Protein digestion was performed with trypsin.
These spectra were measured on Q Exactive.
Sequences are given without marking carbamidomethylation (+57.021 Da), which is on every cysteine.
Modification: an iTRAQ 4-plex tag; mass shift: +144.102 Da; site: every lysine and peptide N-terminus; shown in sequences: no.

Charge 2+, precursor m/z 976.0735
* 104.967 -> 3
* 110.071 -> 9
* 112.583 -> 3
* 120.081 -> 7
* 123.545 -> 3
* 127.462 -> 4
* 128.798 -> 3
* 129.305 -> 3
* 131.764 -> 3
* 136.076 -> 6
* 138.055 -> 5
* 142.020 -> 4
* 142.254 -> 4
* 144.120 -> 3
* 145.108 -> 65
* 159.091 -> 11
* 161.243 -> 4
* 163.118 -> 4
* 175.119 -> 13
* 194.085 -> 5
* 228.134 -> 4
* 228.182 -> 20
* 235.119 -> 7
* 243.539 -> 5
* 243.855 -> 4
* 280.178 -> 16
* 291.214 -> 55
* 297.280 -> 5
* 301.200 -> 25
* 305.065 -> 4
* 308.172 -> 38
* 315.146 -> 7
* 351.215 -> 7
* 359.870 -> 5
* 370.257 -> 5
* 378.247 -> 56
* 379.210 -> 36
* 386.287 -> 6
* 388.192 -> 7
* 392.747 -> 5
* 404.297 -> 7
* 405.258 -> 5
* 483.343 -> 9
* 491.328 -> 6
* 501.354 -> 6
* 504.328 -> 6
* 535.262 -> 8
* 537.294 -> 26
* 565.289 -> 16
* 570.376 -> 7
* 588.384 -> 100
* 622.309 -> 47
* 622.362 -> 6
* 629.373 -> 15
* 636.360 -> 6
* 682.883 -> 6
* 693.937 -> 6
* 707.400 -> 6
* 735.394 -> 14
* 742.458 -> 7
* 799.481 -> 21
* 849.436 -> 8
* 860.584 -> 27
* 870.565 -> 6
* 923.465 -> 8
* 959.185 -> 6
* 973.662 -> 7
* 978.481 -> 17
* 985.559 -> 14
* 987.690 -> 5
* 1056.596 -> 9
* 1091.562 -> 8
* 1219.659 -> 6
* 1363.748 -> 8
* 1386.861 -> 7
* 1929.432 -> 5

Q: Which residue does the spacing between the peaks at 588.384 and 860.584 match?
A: A residue mass of 272.197, that of lysine (K) with an iTRAQ 4-plex tag, matches the observed gap of 272.200.

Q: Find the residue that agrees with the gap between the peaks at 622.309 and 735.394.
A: The gap is 113.085, which matches leucine or isoleucine (L/I), residue mass 113.084.

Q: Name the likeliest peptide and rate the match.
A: YAWGLNELKPISK, very strong

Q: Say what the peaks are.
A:
| m/z | ion |
|---|---|
| 588.384 | y4+ |
| 145.108 | whole tag |
| 378.247 | y2+ |
| 291.214 | y1+ |
| 622.309 | b4+ |
| 308.172 | b1+ |
| 379.210 | b2+ |
| 860.584 | y5+ |
| 537.294 | a3+ |
| 978.481 | b7+ |
| 565.289 | b3+ |
| 280.178 | a1+ |
| 629.373 | internal NELK |
| 735.394 | b5+ |
| 159.091 | immonium W |
| 483.343 | internal LKP |
| 849.436 | b6+ |
| 1091.562 | b8+ |
| 1363.748 | b9+ |
| 973.662 | y6+ |
| 1386.861 | y10+ |
| 570.376 | y4-H2O+ |
| 351.215 | a2+ |
| 315.146 | internal AWG |
| 707.400 | a5+ |
| 136.076 | immonium Y |
| 693.937 | y10++ |
| 386.287 | internal LK |
| 491.328 | y3+ |
| 370.257 | internal KP |
| 228.134 | internal LN |